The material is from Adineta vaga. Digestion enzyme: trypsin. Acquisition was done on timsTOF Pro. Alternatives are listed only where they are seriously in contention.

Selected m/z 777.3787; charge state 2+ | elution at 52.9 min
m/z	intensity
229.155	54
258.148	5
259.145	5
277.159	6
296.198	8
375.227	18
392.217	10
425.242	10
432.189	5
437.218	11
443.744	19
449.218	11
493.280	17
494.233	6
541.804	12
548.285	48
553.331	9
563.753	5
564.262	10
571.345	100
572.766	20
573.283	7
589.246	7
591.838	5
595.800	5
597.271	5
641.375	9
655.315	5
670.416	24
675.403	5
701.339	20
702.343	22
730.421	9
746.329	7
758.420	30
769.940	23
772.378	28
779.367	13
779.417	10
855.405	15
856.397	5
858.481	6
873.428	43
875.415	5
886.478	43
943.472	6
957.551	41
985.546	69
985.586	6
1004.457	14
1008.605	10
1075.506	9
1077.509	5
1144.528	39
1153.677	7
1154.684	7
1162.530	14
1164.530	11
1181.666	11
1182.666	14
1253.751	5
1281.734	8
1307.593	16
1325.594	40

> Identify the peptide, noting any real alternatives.
KNQC[Carbamidomethyl]GIATMASYPL
How sure: 0.99
Next best: none

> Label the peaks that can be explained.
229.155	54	y2
258.148	5	?
259.145	5	?
277.159	6	?
296.198	8	?
375.227	18	?
392.217	10	y3
425.242	10	?
432.189	5	?
437.218	11	b8++
443.744	19	?
449.218	11	?
493.280	17	?
494.233	6	?
541.804	12	?
548.285	48	?
553.331	9	?
563.753	5	?
564.262	10	?
571.345	100	?
572.766	20	b11-H2O++
573.283	7	?
589.246	7	?
591.838	5	?
595.800	5	?
597.271	5	?
641.375	9	?
655.315	5	?
670.416	24	?
675.403	5	?
701.339	20	b6
702.343	22	?
730.421	9	?
746.329	7	?
758.420	30	?
769.940	23	?
772.378	28	b7
779.367	13	?
779.417	10	?
855.405	15	b8-H2O
856.397	5	b8-NH3
858.481	6	?
873.428	43	b8
875.415	5	?
886.478	43	?
943.472	6	?
957.551	41	?
985.546	69	?
985.586	6	?
1004.457	14	b9
1008.605	10	?
1075.506	9	b10
1077.509	5	?
1144.528	39	b11-H2O
1153.677	7	?
1154.684	7	?
1162.530	14	b11
1164.530	11	?
1181.666	11	?
1182.666	14	?
1253.751	5	?
1281.734	8	?
1307.593	16	b12-H2O
1325.594	40	b12